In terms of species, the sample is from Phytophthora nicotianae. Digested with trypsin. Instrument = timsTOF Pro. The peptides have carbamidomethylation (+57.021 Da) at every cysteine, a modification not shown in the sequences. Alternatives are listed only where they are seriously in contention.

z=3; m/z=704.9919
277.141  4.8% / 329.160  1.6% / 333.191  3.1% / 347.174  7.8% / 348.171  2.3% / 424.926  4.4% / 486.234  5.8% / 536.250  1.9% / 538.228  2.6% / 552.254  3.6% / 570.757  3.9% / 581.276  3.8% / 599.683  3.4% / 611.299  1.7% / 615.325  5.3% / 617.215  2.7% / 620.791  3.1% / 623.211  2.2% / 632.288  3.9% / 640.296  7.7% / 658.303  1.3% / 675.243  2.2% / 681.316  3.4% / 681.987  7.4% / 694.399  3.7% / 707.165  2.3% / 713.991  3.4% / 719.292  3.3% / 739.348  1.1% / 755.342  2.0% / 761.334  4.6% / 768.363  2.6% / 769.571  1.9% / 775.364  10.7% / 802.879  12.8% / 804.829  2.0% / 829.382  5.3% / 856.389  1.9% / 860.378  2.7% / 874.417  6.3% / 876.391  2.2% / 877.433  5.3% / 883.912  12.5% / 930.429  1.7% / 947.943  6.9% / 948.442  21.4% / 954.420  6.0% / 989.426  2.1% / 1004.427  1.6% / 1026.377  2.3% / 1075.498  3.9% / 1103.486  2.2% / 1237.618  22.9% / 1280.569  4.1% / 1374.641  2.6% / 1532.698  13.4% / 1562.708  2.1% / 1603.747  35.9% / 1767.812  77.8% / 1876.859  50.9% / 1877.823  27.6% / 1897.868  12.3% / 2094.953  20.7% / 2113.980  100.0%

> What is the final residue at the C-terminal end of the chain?
K = lysine.

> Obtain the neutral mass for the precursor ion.
The neutral mass is 2111.954 Da, from (m/z − 1.00728) × 3.

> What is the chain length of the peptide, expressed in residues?
Number of residues: 18.

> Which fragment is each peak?
333.191,y2
615.325,y5
775.364,y6
874.417,y7
570.757,y9^2+
1374.641,y11
1532.698,y13
1603.747,y14
883.912,y15^2+
947.943,y16^2+
681.316,y17^3+
347.174,b3
581.276,b5
739.348,b7
876.391,b8
1876.859,y16-H2O
1877.823,y16-NH3
329.160,b3-H2O

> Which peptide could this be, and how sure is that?
- AFQYAASHPHEVCPANWK: almost certain